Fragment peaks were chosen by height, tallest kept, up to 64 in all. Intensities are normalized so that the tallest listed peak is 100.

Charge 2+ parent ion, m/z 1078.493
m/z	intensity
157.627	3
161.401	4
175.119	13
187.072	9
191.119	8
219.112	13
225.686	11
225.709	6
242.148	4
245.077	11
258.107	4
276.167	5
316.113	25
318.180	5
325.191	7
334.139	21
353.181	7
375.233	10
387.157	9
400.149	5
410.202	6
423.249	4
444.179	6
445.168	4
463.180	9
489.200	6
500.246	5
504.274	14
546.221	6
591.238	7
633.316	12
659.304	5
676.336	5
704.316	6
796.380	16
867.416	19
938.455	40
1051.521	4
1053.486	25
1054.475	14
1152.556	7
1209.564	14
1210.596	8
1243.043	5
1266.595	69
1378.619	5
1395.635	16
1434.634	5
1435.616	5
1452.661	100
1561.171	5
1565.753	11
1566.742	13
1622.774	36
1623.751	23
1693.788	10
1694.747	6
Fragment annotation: [(175.12, "y1"), (187.07, "int AD"), (191.12, "a2"), (219.11, "b2"), (242.15, "int AGL"), (245.08, "int DE"), (258.11, "int EAG"), (276.17, "y2"), (316.11, "int ADE"), (334.14, "b3"), (375.23, "y3"), (445.17, "b4-H2O"), (463.18, "b4"), (504.27, "y4"), (591.24, "b6"), (633.32, "y5"), (704.32, "b7"), (796.38, "y6"), (867.42, "y7"), (938.46, "y8"), (1053.49, "y9"), (1152.56, "y10"), (1209.56, "y11"), (1266.60, "y12"), (1378.62, "y13-NH3"), (1395.64, "y13"), (1434.63, "y14-H2O"), (1435.62, "y14-NH3"), (1452.66, "y14"), (1565.75, "y15"), (1622.77, "y16"), (1693.79, "y17")]
Candidate: FADEAGLGEGGVDAAYEEVTR (0.99)
Mods: none; Monoisotopic mass: 2154.9706 Da; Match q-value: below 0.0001; Observed mass: 2154.971 Da; Order not fixed by the main ion series: F1-A2

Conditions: Sample: Streptomyces peucetius subsp. caesius. Protease for the digest: trypsin. Acquired on Q Exactive HF with HCD.